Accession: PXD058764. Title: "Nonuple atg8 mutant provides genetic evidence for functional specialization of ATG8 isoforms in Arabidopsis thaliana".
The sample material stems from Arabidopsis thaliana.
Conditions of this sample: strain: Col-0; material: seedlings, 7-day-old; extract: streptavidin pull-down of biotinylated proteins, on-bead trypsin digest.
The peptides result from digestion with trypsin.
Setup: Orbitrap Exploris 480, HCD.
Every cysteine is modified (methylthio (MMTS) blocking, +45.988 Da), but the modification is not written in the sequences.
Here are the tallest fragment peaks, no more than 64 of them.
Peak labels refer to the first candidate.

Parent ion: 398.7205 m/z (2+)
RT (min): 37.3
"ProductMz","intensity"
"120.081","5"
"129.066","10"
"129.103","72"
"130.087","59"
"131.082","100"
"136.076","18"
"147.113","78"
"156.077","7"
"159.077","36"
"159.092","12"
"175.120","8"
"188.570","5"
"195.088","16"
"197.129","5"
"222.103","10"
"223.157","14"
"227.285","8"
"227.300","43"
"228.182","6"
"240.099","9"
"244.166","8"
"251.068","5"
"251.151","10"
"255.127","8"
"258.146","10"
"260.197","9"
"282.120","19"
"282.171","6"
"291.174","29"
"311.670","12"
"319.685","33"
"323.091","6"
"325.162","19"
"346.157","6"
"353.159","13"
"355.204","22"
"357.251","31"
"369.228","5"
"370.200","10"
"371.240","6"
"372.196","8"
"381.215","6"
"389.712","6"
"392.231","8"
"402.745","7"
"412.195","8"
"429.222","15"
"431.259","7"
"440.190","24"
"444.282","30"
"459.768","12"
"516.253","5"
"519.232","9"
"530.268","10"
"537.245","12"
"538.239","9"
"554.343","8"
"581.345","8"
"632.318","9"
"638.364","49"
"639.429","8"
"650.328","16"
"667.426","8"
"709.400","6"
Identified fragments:
y1: 147.113
y2: 260.197
y3: 357.251
y4: 444.282
y5: 581.345
y5 2+: 291.174
y6: 638.364
y6 2+: 319.685
y7: 709.400
y7 2+: 355.204
b2: 159.077
b4: 353.159
b5: 440.190
b6: 537.245
b7: 650.328
y1-H2O: 129.103
y1-NH3: 130.087
y5-H2O 2+: 282.171
b6-H2O: 519.232
b7-H2O: 632.318
a2: 131.082
a4: 325.162
a5: 412.195
p-H2O 2+: 389.712
int. AG: 129.066
int. GH: 195.088
int. GHS: 282.120
Candidate peptides:
* SAGHSPLK (99%)
Precursor error: +3.2 ppm | Explained intensity: 68% | Backbone bonds with an ion: 7 of 7 | Specificity: one end was not made by the enzyme